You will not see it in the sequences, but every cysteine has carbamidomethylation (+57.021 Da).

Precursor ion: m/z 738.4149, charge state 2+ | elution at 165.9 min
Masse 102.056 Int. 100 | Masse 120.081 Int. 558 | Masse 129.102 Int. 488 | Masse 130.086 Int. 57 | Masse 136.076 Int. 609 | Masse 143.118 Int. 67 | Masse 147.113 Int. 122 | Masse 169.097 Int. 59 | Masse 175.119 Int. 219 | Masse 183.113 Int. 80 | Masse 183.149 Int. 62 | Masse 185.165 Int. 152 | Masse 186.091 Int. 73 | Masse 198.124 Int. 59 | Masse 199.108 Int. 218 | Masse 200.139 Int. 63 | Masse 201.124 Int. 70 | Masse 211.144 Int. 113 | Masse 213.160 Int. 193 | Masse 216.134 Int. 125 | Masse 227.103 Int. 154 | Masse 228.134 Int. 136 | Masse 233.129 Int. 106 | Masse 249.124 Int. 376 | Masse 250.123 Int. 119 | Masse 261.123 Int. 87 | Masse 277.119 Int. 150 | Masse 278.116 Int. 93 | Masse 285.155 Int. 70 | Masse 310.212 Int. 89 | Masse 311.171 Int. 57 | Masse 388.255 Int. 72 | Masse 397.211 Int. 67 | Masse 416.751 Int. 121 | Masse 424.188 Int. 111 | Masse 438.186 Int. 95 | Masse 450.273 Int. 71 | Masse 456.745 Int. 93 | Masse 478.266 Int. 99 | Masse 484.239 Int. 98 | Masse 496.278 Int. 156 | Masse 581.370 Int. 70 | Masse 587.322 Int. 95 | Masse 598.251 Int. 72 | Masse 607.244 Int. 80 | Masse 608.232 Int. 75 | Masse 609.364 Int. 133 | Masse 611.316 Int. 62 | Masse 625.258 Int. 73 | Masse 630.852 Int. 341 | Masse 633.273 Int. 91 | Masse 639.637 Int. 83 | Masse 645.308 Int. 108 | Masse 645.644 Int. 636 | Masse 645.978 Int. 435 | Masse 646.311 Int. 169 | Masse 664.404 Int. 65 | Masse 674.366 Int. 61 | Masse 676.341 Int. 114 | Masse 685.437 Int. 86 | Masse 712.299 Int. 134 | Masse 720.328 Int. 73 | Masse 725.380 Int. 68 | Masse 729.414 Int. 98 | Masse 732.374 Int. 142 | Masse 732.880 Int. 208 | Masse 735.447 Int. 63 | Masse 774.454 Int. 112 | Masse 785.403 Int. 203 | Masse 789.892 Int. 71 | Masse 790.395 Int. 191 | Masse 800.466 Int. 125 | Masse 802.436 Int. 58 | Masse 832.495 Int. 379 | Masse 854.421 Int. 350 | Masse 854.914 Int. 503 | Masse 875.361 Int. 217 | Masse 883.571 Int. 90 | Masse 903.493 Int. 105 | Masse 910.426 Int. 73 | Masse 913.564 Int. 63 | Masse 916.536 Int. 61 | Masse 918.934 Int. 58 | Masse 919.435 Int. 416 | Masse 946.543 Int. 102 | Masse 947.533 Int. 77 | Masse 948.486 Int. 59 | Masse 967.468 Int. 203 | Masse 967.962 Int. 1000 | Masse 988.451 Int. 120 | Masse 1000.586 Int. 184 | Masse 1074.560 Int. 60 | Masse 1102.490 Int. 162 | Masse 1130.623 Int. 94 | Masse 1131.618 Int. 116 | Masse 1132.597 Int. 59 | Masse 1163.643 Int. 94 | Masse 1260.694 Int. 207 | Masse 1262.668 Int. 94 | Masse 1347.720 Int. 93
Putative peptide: KSPYSIDLNLLGR
Match confidence: firm, 99%
Modified residues: none; Formula: C66H110N18O20; Mass error: +0.6 ppm; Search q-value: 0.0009; Measured neutral mass: 1474.815 Da; Order taken from the database: S5-I6, L8-L10, L11-G12
Fragment matches:
imm Y	136.076
y1+	175.119
b2-H2O+	198.124
b2-NH3+	199.108
b2+	216.134
y11++	630.852
y12++	674.366
y6+	685.437
prec-H2O++	729.414
y7+	800.466
y9+	1000.586
b10+	1131.618
y10+	1163.643
y11+	1260.694
y12+	1347.720

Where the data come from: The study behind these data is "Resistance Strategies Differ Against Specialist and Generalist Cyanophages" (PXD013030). Conditions of this sample: organism: Synechococcus; treatment: cyanophage infection. The protease used was trypsin. Instrument: Q Exactive (fragmentation by HCD).